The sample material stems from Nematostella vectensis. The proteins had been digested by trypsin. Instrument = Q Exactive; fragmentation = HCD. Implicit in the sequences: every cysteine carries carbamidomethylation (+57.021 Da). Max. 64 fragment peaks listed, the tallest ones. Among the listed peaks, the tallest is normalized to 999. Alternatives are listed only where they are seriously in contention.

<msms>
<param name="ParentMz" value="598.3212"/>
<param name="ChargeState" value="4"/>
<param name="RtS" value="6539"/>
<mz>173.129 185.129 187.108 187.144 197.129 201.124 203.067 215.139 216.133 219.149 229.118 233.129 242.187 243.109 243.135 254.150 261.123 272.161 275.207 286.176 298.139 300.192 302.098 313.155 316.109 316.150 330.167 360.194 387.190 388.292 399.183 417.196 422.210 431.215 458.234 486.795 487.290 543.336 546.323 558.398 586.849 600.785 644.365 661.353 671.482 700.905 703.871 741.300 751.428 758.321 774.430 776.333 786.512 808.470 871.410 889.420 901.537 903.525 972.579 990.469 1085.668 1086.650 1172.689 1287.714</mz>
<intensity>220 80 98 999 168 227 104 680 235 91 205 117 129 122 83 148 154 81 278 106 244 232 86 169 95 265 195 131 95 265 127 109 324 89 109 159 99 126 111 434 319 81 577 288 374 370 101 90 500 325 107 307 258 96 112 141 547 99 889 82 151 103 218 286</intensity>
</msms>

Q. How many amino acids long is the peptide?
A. Peptide length = 22 residues.

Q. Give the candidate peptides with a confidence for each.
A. SKNQCGTITLDSLADDLGILKK
ID confidence: confident, 99%

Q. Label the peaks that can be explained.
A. 187.144 (int. TI-CO), 972.579 (y9), 215.139 (int. TI), 644.365 (y12^2+), 901.537 (y8), 751.428 (y14^2+), 558.398 (y5), 671.482 (y6), 700.905 (y13^2+), 758.321 (b7-H2O), 586.849 (y11^2+), 776.333 (b7), 1287.714 (y12), 275.207 (y2), 316.150 (int. LDS), 388.292 (y3), 786.512 (y7), 298.139 (int. LDS-H2O), 216.133 (b2), 201.124 (int. SL), 173.129 (int. SL-CO), 1172.689 (y11), 229.118 (int. LD), 330.167 (int. TLD), 313.155 (b3-NH3), 197.129 (int. TI-H2O), 486.795 (y9^2+), 1085.668 (y10), 254.150 (int. GTI-H2O), 889.420 (b8), 242.187 (int. LK), 543.336 (y10^2+), 243.109 (int. NQ), 871.410 (b8-H2O), 458.234 (b4), 417.196 (int. TLDS), 203.067 (int. DS), 387.190 (int. DSLA), 302.098 (int. ADD), 990.469 (b9), 272.161 (int. GTI), 600.785 (b11-H2O^2+), 185.129 (int. LA)